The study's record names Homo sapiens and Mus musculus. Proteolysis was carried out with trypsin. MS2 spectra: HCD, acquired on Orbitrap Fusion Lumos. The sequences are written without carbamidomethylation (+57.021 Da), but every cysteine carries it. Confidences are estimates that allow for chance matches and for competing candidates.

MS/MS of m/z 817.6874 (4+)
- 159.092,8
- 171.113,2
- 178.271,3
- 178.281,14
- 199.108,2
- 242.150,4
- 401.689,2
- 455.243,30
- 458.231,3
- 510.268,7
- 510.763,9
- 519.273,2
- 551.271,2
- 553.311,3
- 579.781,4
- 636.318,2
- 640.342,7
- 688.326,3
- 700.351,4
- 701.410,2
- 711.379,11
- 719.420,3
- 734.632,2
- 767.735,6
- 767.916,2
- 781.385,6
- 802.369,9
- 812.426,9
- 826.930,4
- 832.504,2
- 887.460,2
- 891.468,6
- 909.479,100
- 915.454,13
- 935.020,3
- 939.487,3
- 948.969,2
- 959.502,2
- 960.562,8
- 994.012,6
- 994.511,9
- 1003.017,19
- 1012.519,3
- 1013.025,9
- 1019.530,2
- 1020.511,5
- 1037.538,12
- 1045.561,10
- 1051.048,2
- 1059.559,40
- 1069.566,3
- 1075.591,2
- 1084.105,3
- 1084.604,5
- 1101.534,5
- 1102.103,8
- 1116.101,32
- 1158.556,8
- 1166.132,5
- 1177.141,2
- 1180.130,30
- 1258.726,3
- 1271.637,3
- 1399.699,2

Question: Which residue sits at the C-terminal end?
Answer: Lysine, written K.

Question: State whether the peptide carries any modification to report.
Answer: No, none to report.

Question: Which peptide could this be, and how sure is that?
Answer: {"DRSSIENLWGLQPRPPASLLQPTASYSRK": "99%"}

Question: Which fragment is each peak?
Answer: 159.092 = immonium W, 171.113 = internal GL, 199.108 = internal PT, 242.150 = internal LQ, 401.689 = b7++, 455.243 = y8++, 458.231 = b8++, 510.268 = y9-H2O++, 510.763 = y9-NH3++, 519.273 = y9++, 551.271 = b9++, 553.311 = y4, 579.781 = b10++, 636.318 = b11++, 640.342 = y5, 688.326 = b6, 700.351 = b12++, 711.379 = y6, 802.369 = b7, 812.426 = y7, 826.930 = b14++, 887.460 = a8, 891.468 = y8-H2O, 909.479 = y8, 915.454 = b8, 935.020 = y17++, 959.502 = b17++, 994.012 = b18-H2O++, 994.511 = b18-NH3++, 1003.017 = b18++, 1019.530 = y9-H2O, 1020.511 = y9-NH3, 1037.538 = y9, 1051.048 = b19-NH3++, 1059.559 = b19++, 1075.591 = y20-NH3++, 1084.105 = y20++, 1084.604 = y20++ iso1, 1101.534 = b9, 1116.101 = b20++, 1158.556 = b10, 1177.141 = y21++, 1180.130 = b21++, 1271.637 = b11, 1399.699 = b12

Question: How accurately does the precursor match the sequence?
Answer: Using the theoretical m/z of 817.6863, one obtains an error of +1.4 ppm.

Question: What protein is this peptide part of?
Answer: E3 ubiquitin-protein ligase TRIM37 (TRIM37, O94972, Homo sapiens), residues 627 to 655.

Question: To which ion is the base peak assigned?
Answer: The peak at m/z 909.479 comes from y8, that is, the last 8 residues (PTASYSRK), charge 1+.

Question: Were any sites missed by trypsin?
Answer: The count is 2, after R2 and R28.